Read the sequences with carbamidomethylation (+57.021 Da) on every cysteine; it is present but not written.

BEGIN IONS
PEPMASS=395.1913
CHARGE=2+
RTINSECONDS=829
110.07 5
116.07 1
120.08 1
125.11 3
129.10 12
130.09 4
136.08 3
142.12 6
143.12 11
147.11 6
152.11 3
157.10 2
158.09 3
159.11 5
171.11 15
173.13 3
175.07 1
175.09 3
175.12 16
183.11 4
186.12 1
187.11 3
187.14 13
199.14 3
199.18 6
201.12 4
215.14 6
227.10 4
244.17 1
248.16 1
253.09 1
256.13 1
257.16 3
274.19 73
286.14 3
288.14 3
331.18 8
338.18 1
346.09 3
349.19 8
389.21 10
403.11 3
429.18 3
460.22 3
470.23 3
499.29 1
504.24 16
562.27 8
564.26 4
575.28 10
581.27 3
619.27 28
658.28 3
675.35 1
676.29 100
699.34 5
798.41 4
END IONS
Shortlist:
#1 LGDDDVR (99%)
Monoisotopic mass: 788.3664 Da; Precursor error: +2.0 ppm; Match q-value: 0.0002; Taxon: Mus musculus; Order not shown by the fragments: none
Fragment annotation: 175.12 y1, 274.19 y2, 389.21 y3, 504.24 y4, 619.27 y5, 676.29 y6, 171.11 b2, 286.14 b3, 158.09 y1-NH3, 257.16 y2-NH3, 658.28 y6-H2O, 143.12 a2, 346.09 DDD internal, 403.11 GDDD internal

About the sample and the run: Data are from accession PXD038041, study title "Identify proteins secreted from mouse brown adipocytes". The sample originates from Mus musculus. The sample: strain: immortalized brown preadipocytes; material: conditioned medium of differentiated brown adipocytes; medium: serum-free medium, 24 h; extract: 3-kDa concentrated secreted proteins, in-gel tryptic digest. Proteolysis: trypsin. For these measurements the instrument was Q Exactive.